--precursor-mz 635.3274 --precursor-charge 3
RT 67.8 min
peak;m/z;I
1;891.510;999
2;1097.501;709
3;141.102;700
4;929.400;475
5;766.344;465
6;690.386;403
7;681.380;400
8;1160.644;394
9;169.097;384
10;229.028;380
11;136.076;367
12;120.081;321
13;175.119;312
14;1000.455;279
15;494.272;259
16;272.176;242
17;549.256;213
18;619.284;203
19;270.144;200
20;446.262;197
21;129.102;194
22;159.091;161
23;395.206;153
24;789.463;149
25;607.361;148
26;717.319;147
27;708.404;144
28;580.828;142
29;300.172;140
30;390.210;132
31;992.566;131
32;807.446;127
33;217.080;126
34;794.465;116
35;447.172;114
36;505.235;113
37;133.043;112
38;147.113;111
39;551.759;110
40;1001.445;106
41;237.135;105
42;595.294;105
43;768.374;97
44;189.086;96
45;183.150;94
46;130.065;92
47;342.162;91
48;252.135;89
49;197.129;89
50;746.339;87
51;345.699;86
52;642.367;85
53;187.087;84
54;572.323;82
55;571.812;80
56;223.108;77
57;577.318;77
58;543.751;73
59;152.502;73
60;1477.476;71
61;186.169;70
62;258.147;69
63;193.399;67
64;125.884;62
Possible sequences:
1. VHSAVITVPAYFNDSQR - 99%
PTMs: none
Chemical formula: C85H130N24O26
Calculated monoisotopic mass: 1902.9588 Da
Share of listed intensity explained: 50%
Bonds covered: 13 of 16
Protein: Heat shock-related 70 kDa protein 2 (HSPA2, P54652)
Residues: 140-156
Species: Homo sapiens
Annotated peaks: imm. F (120.081), imm. Y (136.076), int PA-CO (141.102), int PA (169.097), y1 (175.119), int VP (197.129), b2 (237.135), int SAV (258.147), b7-H2O++ (345.699), y3 (390.210), b4 (395.206), b5 (494.272), y4 (505.235), y9++ (549.256), b6 (607.361), y5 (619.284), b7-H2O (690.386), b7 (708.404), y6 (766.344), b8-H2O (789.463), y7 (929.400), y8 (1000.455), y9 (1097.501)

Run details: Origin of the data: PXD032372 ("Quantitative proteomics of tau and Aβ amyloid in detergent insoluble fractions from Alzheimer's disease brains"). The sample was obtained from Homo sapiens. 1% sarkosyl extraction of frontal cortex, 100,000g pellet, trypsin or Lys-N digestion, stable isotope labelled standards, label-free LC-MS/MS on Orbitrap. The sample: material: frontal cortex; clinical group: Alzheimer's disease. The protein sample was treated with trypsin for digestion. The peptide ions were fragmented by HCD; the mass spectrometer was Orbitrap Eclipse.